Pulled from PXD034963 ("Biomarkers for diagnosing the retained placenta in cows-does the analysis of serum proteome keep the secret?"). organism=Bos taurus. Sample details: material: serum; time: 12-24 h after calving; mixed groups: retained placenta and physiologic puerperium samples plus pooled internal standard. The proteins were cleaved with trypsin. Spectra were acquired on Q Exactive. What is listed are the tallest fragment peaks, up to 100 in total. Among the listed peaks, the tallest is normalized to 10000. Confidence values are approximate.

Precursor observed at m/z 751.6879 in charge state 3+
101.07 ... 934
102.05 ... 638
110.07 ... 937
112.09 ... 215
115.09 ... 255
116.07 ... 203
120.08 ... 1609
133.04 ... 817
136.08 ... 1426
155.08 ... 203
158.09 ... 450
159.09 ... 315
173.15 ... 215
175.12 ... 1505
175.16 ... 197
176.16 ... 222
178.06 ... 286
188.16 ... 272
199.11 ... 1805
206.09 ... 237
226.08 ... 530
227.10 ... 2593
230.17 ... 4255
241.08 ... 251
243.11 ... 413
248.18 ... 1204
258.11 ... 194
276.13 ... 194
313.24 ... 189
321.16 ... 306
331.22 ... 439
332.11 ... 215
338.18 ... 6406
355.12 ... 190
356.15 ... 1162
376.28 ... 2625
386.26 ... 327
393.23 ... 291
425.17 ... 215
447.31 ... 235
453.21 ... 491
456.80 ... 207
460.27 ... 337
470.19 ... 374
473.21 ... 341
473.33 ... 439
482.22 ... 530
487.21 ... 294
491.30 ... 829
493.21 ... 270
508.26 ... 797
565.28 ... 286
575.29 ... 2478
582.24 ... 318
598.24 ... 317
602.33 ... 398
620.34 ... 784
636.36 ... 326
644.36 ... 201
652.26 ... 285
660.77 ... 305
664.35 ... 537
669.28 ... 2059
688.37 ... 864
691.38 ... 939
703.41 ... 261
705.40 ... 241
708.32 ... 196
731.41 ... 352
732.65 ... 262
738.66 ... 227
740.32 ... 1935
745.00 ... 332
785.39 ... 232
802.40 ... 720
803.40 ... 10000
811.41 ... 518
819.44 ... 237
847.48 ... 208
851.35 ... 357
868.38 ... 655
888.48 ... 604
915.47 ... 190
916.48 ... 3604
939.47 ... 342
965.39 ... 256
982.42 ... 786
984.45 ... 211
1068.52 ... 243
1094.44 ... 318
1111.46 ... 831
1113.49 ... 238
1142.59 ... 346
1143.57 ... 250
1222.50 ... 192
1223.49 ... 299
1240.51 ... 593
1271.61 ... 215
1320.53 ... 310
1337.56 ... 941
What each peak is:
immonium Q: 101.07
immonium E: 102.05
immonium R-NH3: 112.09
immonium Y: 136.08
y1-NH3: 158.09
y1: 175.12
PE-CO internal: 199.11
PE internal: 227.10
intact tag: 230.17
NQ internal: 243.11
y2-NH3: 321.16
b1: 331.22
SED internal: 332.11
y2: 338.18
PEE internal: 356.15
y3: 453.21
PEEN internal: 470.19
b3: 575.29
y5-NH3: 652.26
y11-NH3++: 660.77
y5: 669.28
b4: 688.37
y6: 740.32
b5-H2O: 785.39
b5: 803.40
y7-NH3: 851.35
y7: 868.38
a6: 888.48
b6: 916.48
y8-NH3: 965.39
y8: 982.42
y9-NH3: 1094.44
y9: 1111.46
y10-H2O: 1222.50
y10-NH3: 1223.49
y10: 1240.51
b9: 1271.61
y11-NH3: 1320.53
y11: 1337.56
Peptide matches:
- [TMT6plex]-TEDLDLPEENQASEDYR, probability 90%
Mods: a TMT 6/10/11-plex tag on the N-terminus
Calculated monoisotopic mass: 2252.0284 Da
Share of listed intensity explained: 67%
Bond coverage: 14 of 16
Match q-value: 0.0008
Order taken from the database: E2-D3, S13-E14